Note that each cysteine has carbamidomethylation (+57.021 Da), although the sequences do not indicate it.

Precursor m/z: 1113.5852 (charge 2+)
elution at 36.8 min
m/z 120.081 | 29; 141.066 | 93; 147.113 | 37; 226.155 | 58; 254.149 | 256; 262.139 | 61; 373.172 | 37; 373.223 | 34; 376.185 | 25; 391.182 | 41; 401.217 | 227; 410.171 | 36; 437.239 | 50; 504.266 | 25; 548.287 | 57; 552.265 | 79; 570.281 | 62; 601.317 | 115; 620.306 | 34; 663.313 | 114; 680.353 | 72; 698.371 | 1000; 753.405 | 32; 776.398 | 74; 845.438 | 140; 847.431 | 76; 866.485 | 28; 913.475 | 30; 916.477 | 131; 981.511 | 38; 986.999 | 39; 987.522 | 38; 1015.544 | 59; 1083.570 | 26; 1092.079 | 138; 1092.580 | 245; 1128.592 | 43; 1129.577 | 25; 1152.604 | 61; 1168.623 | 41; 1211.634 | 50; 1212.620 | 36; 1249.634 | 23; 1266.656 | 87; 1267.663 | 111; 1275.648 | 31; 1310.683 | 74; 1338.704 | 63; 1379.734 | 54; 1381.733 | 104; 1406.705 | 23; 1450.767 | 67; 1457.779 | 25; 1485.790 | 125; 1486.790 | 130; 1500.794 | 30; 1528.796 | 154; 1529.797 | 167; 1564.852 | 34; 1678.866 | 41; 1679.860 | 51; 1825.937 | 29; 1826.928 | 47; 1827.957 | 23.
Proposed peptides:
  [Carbamyl]-PLFFDLALNHVAFPPLEDK [99%]
Modifications: carbamylation on the N-terminus
Formula: C107H156N24O28
Precursor mass error: +1.7 ppm
Share of listed intensity explained: 76%
Bond coverage: 18 of 18
Source protein: Signal recognition particle subunit SRP68 (SRP68, Q9UHB9)
Position in protein: 588-606
Taxon: Homo sapiens
Neutral mass: 2225.156 Da
Order taken from the database: none
Marked peaks: 120.081 immonium F; 141.066 b1; 147.113 y1; 226.155 a2; 254.149 b2; 262.139 y2; 373.172 y3-H2O; 373.223 a3; 376.185 FDL internal; 391.182 y3; 401.217 b3; 410.171 FFD internal; 437.239 PPLE internal; 504.266 y4; 548.287 b4; 552.265 PPLED internal; 601.317 y5; 663.313 b5; 680.353 y6-H2O; 698.371 y6; 776.398 b6; 845.438 y7; 847.431 b7; 913.475 y16++; 916.477 y8; 986.999 y17++; 1015.544 y9; 1152.604 y10; 1266.656 y11; 1267.663 y11 13C; 1310.683 b11; 1379.734 y12; 1381.733 b12; 1450.767 y13; 1500.794 a13; 1528.796 b13; 1529.797 b13 13C; 1678.866 y15; 1679.860 y15 13C; 1825.937 y16; 1826.928 y16 13C

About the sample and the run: The sample analysed here came from Homo sapiens. Recorded for this sample: run type: fraction series; strain: HEK293; material: cells; fraction: 05. Proteins were proteolysed with trypsin. The method of fragmentation was HCD.